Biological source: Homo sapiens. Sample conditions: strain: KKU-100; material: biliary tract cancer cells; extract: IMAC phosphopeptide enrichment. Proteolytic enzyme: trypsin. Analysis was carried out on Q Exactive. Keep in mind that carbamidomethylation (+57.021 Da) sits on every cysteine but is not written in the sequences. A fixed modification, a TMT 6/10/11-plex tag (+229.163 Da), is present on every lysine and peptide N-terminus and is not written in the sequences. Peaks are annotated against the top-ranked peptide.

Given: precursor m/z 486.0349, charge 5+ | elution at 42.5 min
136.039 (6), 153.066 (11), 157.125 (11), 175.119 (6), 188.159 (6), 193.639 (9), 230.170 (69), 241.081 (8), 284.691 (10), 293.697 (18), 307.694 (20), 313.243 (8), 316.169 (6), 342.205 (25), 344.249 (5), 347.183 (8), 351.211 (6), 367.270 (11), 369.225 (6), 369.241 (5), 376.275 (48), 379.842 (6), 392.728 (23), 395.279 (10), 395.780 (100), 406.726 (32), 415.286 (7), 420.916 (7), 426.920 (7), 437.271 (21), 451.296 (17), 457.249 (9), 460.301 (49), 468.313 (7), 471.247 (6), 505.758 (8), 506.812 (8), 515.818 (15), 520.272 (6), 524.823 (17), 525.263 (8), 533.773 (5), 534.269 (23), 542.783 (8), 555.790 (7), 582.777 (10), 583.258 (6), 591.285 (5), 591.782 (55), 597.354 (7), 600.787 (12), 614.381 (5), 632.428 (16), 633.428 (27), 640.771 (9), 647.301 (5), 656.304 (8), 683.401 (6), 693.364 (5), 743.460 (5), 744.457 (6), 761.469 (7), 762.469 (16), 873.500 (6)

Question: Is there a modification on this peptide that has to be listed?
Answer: Yes (phosphorylation on S4 and phosphorylation on S7).

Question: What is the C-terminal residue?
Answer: K = lysine.

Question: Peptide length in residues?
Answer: Residues: 14.

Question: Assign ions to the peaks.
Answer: 376.28 (y1) | 367.27 (y2^2) | 395.78 (y3^2) | 460.30 (y4^2) | 524.82 (y5^2) | 193.64 (b1^2) | 614.38 (b3) | 307.69 (b3^2) | 451.30 (y4-18^2) | 515.82 (y5-18^2) | 468.31 (b2-17) | 597.35 (b3-17) | 683.40 (b4-98) | 342.21 (b4-98^2) | 406.73 (b5-98^2) | 471.25 (b6-98^2) | 583.26 (b8-98^2) | 640.77 (b9-98^2) | 415.29 (int GK) | 230.17 (whole tag)

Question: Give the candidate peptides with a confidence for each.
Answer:
- RVES(+79.97)EES(+79.97)GDEEGKK [0.99]

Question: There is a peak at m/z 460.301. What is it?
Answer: For m/z 460.301, the assignment is y4^2: the last 4 residues (EGKK), charge 2+.

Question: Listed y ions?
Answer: y1, y2, y3, y4 and y5.